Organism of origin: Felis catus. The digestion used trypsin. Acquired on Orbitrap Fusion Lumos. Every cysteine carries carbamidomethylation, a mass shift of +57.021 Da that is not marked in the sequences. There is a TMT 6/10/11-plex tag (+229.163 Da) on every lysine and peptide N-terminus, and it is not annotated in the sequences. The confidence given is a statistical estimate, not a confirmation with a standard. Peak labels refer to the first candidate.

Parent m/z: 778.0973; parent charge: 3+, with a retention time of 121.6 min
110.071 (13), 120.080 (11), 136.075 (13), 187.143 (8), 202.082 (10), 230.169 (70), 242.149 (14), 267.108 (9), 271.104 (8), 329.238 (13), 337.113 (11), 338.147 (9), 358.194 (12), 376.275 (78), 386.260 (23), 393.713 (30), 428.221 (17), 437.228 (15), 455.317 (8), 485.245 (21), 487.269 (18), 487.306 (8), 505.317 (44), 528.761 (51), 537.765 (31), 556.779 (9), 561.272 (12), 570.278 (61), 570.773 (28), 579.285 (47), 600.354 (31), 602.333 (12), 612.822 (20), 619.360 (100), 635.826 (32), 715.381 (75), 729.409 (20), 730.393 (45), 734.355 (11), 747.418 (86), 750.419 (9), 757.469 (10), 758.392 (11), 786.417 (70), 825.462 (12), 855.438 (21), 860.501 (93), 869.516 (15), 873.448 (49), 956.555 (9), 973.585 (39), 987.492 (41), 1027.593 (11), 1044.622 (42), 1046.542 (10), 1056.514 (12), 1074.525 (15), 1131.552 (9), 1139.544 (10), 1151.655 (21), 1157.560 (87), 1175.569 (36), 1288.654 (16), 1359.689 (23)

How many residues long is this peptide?
The peptide is 17 residues long.

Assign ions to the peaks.
376.275 → y1 +K
505.317 → y2 +E
619.360 → y3 +N
747.418 → y4 +Q
860.501 → y5 +L
973.585 → y6 +I
1044.622 → y7 +A
487.269 → b2 +EQ
600.354 → b3 +L
715.381 → b4 +D
786.417 → b5 +A
873.448 → b6 +S
987.492 → b7 +N
1074.525 → b8 +S
1175.569 → b9 +T
1288.654 → b10 +I
1359.689 → b11 +A
487.306 → y2-H2O
602.333 → y3-NH3
729.409 → y4-H2O
730.393 → y4-NH3
956.555 → y6-NH3
1027.593 → y7-NH3
855.438 → b6-H2O
1056.514 → b8-H2O
1157.560 → b9-H2O
202.082 → internal SN
242.149 → internal QL
230.169 → whole tag

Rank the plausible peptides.
EQLDASNSTIAILQNEK
Conf.: very strong, 99%
Next best: none in contention